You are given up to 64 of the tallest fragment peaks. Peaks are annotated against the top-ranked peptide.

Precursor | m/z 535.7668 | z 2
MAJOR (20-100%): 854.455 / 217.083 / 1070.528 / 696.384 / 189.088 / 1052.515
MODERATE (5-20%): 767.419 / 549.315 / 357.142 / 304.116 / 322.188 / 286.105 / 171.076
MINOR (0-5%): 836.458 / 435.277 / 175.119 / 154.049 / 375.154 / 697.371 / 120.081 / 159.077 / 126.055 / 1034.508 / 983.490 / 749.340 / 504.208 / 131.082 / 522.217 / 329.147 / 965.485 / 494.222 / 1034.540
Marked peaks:
mz,ion
120.081,imm F
131.082,int. SA-CO
159.077,int. SA
175.119,y1
189.088,a2
217.083,b2
286.105,b3-H2O
304.116,b3
322.188,y2
357.142,b4-H2O
375.154,b4
435.277,y3
494.222,a5
504.208,b5-H2O
522.217,b5
549.315,y4
696.384,y5
749.340,b7
767.419,y6
836.458,y7-H2O
854.455,y7
965.485,y8-H2O
983.490,y8
1070.528,precursor
Sequence: SESAFNLFR
Estimated probability: 99%
Could also be: none found
Elemental formula: C48H71N13O15
Explained intensity: 89%
Cleavages seen: 8 of 8
Source protein: Vicilin Pis v 3.0101 (LOC107931543, A0ABM2Z6I7)
Position in protein: 347-355
Taxon: Gossypium hirsutum

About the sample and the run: Species of origin: Gossypium hirsutum. The sample: material: cottonseed meal protein isolate; treatment: gossypol removal (phosphoric acid in ethanol). Peptides were produced with trypsin as the protease. Run on TripleTOF 6600.